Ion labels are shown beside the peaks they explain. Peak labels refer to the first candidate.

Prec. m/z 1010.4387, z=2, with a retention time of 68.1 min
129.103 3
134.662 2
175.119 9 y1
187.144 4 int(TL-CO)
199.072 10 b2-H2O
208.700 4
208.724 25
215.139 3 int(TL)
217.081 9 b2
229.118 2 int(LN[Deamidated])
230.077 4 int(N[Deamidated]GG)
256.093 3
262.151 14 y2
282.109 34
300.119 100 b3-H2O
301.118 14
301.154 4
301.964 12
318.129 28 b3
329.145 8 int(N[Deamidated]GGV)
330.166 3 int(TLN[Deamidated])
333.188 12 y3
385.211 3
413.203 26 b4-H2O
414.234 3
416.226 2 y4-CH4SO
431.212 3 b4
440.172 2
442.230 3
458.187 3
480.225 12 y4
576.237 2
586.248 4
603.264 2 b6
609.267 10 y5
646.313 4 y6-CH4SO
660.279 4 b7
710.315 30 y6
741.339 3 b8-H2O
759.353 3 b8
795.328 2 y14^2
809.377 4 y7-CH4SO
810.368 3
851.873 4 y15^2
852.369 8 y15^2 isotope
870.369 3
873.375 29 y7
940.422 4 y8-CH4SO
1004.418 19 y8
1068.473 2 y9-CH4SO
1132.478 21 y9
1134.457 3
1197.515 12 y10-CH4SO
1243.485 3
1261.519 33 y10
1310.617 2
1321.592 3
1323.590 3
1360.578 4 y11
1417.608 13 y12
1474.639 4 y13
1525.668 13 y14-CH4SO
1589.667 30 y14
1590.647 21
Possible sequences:
1. DTTLN[Deamidated]GGVEQMYTEM[Oxidation]ASR, probability 0.99
Molecular formula: C81H130N22O34S2
Precursor mass error: +3.3 ppm
Matched intensity: 76%
Measured neutral mass: 2018.863 Da
Order not shown by the fragments: D1-T2

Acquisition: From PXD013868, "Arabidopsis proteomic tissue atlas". Origin (species): Arabidopsis thaliana. Sample details: strain: Columbia-0; genotype: wild type. The sample was digested using trypsin. The peptide ions were fragmented by HCD; the mass spectrometer was Q Exactive HF.